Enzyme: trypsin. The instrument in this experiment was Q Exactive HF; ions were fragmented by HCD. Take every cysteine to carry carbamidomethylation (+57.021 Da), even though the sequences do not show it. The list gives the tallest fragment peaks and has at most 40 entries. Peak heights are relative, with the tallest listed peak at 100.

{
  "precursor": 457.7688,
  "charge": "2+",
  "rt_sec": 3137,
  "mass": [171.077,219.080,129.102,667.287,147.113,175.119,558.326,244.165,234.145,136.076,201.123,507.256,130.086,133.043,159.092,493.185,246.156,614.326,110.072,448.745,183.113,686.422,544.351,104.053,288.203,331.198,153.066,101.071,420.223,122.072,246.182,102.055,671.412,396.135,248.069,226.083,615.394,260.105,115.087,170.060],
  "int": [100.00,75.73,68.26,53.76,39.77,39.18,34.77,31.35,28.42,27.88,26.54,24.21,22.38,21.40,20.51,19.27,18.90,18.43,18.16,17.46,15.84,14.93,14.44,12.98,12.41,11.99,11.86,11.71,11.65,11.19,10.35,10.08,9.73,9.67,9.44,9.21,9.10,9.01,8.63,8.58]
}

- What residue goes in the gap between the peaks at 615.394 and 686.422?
  The match is alanine (A): gap 71.028, residue mass 71.037.

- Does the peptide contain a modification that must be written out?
  No, nothing to report.

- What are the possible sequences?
  1. EVAAGQVLK [almost certain]

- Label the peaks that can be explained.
  101.071 [Imm-Q], 102.055 [a1], 129.102 [y1-H2O], 130.086 [y1-NH3], 147.113 [y1], 201.123 [a2], 244.165 [y4²⁺], 544.351 [y5], 615.394 [y6], 686.422 [y7]

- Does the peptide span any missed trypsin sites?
  None present.

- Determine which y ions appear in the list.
  y1, y4, y5, y6 and y7.

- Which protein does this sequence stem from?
  Astrotactin-1 (ASTN1, O14525), residues 746 to 754.

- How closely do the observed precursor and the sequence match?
  The m/z calculates to 457.7689, so the error is -0.3 ppm.